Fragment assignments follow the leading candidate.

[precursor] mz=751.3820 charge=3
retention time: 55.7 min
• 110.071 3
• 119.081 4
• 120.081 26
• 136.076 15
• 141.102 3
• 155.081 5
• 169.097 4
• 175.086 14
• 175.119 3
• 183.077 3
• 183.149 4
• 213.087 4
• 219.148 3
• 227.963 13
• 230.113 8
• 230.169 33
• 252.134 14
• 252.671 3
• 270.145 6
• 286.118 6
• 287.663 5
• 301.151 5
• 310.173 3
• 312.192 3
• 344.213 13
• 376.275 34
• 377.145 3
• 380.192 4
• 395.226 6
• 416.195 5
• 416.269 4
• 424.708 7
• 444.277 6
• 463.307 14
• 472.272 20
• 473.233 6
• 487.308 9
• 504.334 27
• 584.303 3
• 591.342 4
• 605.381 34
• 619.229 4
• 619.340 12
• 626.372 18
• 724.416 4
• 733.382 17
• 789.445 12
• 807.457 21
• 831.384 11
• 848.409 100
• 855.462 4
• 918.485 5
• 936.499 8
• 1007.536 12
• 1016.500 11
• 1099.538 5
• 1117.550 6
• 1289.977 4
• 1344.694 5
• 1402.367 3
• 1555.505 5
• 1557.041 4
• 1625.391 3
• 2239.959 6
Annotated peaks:
- y1 +K(tmt), 376.275
- y2 +Q, 504.334
- y2²⁺, 252.671
- y3 +T, 605.381
- y4 +W(ox), 807.457
- y5 +E, 936.499
- y6 +A, 1007.536
- b1 +(tmt)-N, 344.213
- b2 +Q, 472.272
- b3 +F, 619.340
- b4 +N, 733.382
- b5 +D, 848.409
- b7 +PA, 1016.500
- b8 +T, 1117.550
- y2-NH3, 487.308
- y4-H2O, 789.445
- y4-H2O²⁺, 395.226
- y5-H2O, 918.485
- b5-NH3, 831.384
- b8-H2O, 1099.538
- a2, 444.277
- a3, 591.342
- int PA-CO, 141.102
- int PA, 169.097
- int DP, 213.087
- int TQ, 230.113
- int PAT-H2O, 252.134
- int PAT, 270.145
- int ATQ, 301.151
- int FND, 377.145
- immonium F, 120.081
- intact tag, 230.169
Ranked matches:
#1 (tmt)-NQFNDPATQAEW(ox)TQK(tmt) | strong
Error: -1.5 ppm
Neutral mass: 2251.124 Da

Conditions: Sampled organism(s): Drosophila melanogaster. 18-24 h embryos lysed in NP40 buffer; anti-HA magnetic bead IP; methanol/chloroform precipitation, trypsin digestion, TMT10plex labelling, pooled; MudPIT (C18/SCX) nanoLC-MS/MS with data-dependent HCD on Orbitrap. Proteins were proteolysed with trypsin. Mass spectrometer: Orbitrap Fusion. Fragmentation method: HCD.